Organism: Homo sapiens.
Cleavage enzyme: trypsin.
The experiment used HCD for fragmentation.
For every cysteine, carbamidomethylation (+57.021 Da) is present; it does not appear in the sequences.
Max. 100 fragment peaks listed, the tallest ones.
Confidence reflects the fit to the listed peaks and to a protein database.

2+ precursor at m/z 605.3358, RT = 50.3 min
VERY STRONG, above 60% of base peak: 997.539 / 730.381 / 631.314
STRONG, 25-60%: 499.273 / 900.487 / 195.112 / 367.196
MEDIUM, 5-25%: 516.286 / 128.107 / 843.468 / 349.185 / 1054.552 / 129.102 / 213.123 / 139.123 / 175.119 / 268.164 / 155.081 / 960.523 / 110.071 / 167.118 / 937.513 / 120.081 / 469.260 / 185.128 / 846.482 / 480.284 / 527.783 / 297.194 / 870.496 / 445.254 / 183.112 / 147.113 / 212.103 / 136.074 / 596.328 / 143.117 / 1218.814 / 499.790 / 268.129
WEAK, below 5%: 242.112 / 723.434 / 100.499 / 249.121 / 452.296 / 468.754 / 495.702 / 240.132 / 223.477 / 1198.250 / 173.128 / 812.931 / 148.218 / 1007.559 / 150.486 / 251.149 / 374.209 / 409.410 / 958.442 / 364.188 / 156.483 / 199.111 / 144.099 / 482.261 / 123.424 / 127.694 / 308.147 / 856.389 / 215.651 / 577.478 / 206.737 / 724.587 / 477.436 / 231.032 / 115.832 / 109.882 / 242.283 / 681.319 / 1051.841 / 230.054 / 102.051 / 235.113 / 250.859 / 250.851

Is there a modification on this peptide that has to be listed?
Yes, it is modified: acetylation on the N-terminus.

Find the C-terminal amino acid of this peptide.
Arginine, i.e. R.

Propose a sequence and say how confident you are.
(ac)-LGPGLVDAAQAR
Confidence: good, 90%

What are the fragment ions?
- 128.11: a1
- 155.08: int. GP
- 175.12: y1
- 185.13: a2
- 195.11: b2-H2O
- 212.10: int. GPG
- 213.12: b2
- 268.16: int. PGL
- 349.19: b4-H2O
- 367.20: b4
- 374.21: y3
- 445.25: y4
- 480.28: b5
- 482.26: int. PGLVD
- 499.27: y10++
- 516.29: y5
- 527.78: y11++
- 596.33: p-H2O++
- 631.31: y6
- 730.38: y7
- 843.47: y8
- 900.49: y9
- 997.54: y10
- 1054.55: y11